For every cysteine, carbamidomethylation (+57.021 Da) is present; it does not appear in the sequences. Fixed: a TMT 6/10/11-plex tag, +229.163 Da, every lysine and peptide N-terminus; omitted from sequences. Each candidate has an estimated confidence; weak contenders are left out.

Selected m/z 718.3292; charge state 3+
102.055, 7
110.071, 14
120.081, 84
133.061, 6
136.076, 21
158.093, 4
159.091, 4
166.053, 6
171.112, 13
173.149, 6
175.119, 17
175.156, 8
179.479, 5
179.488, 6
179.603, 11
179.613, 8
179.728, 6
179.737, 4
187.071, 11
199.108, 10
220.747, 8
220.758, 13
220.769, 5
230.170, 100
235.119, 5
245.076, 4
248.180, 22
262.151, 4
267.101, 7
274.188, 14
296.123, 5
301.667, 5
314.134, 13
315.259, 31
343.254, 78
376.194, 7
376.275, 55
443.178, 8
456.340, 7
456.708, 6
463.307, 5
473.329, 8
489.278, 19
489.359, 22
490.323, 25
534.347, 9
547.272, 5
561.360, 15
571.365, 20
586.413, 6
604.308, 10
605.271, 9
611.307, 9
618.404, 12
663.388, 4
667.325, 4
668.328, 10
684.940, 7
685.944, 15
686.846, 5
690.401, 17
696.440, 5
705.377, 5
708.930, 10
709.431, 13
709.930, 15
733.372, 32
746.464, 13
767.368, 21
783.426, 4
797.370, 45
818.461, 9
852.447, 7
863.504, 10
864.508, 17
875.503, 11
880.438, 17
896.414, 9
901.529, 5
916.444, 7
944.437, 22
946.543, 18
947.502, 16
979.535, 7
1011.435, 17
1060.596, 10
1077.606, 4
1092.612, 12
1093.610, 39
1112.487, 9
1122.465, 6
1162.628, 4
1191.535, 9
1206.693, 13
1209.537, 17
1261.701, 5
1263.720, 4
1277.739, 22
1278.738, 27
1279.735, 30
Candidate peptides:
1. M[Oxidation]SFGEFPTDEYDLNSR (confidence 99%)
Elemental formula: C91[13C]4H138N21[15N]O33S
Monoisotopic mass: 2151.9622 Da
Matched intensity: 37%
Bonds covered: 13 of 15
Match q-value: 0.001
Protein: Periplasmic [NiFe] hydrogenase large subunit (DQK91_07035, A0A6P1ZIP9)
Organism: Oceanidesulfovibrio marinus
Termini: one end was not made by the enzyme
Order not fixed by the main ion series: M1-F3
What each peak is: immonium E at 102.055, immonium F at 120.081, immonium Y at 136.076, y1-NH3 at 158.093, y1 at 175.119, tag ion at 230.170, y2 at 262.151, int. PTD-H2O at 296.123, int. PTD at 314.134, y3 at 376.194, int. PTDE at 443.178, y4 at 489.278, y5 at 604.308, y10++ at 605.271, b3 at 611.307, b4 at 668.328, b5-CH4SO at 733.372, y6 at 767.368, b5 at 797.370, b6-CH4SO at 880.438, y7 at 896.414, a6 at 916.444, b6 at 944.437, y8 at 1011.435, y9 at 1112.487, y10-H2O at 1191.535, y10 at 1209.537

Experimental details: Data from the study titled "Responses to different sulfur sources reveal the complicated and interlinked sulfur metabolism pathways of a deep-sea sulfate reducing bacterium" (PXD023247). The biological material was derived from Oceanidesulfovibrio marinus. A sulfate-reducing bacterium isolated from deep-sea cold seep sediment was grown in sulfate-reducing medium with different added sulfur sources (sulfate, thiosulfate, sulfite, sulfide) or incubated in situ at a cold seep versus the laboratory, and its proteome was compared by TMT-labelled quantitative proteomics. The runs are high-pH reverse-phase fractions of a pooled TMT-labelled peptide mixture. Recorded for this sample: run type: fraction series; strain: CS1; material: cells. Protease: trypsin. Fragmentation: HCD; instrument: Q Exactive Plus.